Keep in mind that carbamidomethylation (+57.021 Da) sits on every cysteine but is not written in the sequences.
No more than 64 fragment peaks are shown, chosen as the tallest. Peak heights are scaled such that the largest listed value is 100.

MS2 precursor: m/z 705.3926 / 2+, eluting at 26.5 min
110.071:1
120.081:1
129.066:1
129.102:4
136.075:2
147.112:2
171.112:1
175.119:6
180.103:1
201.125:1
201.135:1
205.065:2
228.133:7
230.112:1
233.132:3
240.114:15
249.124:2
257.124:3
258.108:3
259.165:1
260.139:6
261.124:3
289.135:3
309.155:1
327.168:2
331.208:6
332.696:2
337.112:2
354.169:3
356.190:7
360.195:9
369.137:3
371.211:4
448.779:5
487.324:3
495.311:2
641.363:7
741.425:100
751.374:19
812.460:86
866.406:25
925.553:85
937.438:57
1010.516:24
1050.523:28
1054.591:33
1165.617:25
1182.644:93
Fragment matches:
* 175.119 = y1
* 228.133 = b2
* 230.112 = QE-CO internal
* 257.124 = QQ internal
* 258.108 = QE internal
* 331.208 = y3
* 356.190 = b3
* 371.211 = y7++
* 741.425 = y7
* 812.460 = y8
* 925.553 = y9
* 1054.591 = y10
* 1165.617 = y11-NH3
* 1182.644 = y11
Ranked matches:
1. VQQEIAPAIEGVR - 0.99
Mods: none | Elemental formula: C61H104N18O20 | Error: +2.3 ppm | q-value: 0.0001 | Observed mass: 1408.771 Da | Order not shown by the fragments: V1-Q2, P7-E10, G11-V12

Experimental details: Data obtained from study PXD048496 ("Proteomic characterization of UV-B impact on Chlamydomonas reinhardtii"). The specimen is from Chlamydomonas reinhardtii. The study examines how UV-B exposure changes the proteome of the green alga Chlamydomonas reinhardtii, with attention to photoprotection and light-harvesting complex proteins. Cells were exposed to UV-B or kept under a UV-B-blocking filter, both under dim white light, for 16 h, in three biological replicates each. Conditions of this sample: material: cells, membrane-enriched pellet; treatment: control (UV-B blocked); time: 16 h; medium: High Salt Medium. Proteins were digested with trypsin. Acquired on Q Exactive HF.